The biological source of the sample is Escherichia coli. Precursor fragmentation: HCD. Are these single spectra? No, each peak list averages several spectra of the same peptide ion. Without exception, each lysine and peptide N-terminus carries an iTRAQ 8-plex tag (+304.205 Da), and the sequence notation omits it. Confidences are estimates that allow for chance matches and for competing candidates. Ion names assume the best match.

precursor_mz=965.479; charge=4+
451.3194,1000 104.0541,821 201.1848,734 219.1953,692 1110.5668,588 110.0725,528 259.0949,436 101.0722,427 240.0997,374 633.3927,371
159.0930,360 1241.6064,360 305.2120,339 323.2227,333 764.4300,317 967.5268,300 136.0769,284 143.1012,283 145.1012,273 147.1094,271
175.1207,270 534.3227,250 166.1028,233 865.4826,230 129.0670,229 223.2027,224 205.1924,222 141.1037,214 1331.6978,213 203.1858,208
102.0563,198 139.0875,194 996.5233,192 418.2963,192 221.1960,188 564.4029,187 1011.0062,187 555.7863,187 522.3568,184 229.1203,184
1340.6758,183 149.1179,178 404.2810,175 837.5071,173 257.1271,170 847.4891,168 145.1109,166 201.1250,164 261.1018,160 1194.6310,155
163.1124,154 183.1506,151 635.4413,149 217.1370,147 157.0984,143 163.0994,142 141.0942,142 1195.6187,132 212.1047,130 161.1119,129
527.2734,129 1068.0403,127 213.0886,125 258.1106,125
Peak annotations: 451.3194 [y1], 104.0541 [imm M], 1110.5668 [b8], 110.0725 [imm H], 101.0722 [imm Q], 633.3927 [b3], 1241.6064 [b9], 305.2120 [cleaved tag], 764.4300 [b4], 534.3227 [b2], 865.4826 [b5], 1331.6978 [y9], 102.0563 [imm E], 996.5233 [b6], 1011.0062 [y16^2+], 522.3568 [y2], 1340.6758 [b10], 837.5071 [y5], 1194.6310 [y8], 635.4413 [y3], 1195.6187 [y19^2+]
Peptide call: TQVMTMGGMVEQQLSDAITAMHNQDSDLAK
Probability: 99%
Formula: C146[13C]14H268N44[15N]2O55S4; Cleavages seen: 16 of 29; Protein: Phosphate-specific transport system accessory protein PhoU (phoU, P0A9K7); Protein positions: 23-52; Species: Escherichia coli